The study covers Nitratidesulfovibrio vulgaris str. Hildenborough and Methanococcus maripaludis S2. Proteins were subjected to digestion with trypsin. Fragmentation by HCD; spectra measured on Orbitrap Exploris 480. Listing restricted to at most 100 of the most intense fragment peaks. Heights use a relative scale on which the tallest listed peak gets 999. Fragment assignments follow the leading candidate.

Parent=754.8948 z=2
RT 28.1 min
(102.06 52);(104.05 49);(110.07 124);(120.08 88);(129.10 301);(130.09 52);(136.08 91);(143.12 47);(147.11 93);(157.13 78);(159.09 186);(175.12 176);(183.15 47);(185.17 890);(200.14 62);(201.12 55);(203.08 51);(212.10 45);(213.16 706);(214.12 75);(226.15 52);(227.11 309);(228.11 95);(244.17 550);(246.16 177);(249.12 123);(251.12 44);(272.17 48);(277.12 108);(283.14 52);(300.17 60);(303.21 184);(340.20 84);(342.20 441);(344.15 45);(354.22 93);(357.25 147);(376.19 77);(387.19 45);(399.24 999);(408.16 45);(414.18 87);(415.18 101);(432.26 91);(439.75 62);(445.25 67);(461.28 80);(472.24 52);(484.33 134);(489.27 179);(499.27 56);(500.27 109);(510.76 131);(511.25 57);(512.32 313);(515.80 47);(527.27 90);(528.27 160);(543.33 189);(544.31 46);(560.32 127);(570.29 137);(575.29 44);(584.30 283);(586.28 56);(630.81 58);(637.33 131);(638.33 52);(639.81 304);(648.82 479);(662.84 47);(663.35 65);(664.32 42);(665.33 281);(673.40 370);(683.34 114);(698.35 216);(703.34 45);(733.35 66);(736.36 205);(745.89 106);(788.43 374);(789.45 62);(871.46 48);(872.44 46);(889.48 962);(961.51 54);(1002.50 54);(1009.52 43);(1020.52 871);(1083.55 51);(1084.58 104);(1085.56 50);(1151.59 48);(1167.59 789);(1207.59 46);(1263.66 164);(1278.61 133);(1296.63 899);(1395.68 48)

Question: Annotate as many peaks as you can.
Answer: {"y1 +R": 175.12, "y2 +K": 303.21, "y3 +E": 432.26, "y4 +Q": 560.32, "y5 +L": 673.40, "y6 +D": 788.43, "y7 +T": 889.48, "y7^2": 445.25, "y8 +M": 1020.52, "y8^2": 510.76, "y9 +F": 1167.59, "y9^2": 584.30, "y10 +E": 1296.63, "y10^2": 648.82, "y11^2 +V": 698.35, "b2 +LV": 213.16, "b3 +E": 342.20, "b4 +F": 489.27, "y7-18": 871.46, "y7-17": 872.44, "y8-18": 1002.50, "y9-18^2": 575.29, "y10-18": 1278.61, "y10-18^2": 639.81, "a2": 185.17, "a4": 461.28, "p-18^2": 745.89, "internal EF-28": 249.12, "internal EF": 277.12, "internal VEF": 376.19, "internal EFM": 408.16, "E immonium": 102.06, "M immonium": 104.05, "F immonium": 120.08}

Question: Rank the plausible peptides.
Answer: LVEFMTDLQEKR
Certainty: 99%

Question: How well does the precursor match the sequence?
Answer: Calc. m/z 754.8925, error +3.0 ppm.

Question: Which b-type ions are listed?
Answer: b2, b3 and b4.

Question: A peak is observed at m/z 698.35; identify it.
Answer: m/z 698.35 is labelled y11^2, which refers to the last 11 residues (VEFMTDLQEKR), charge 2+.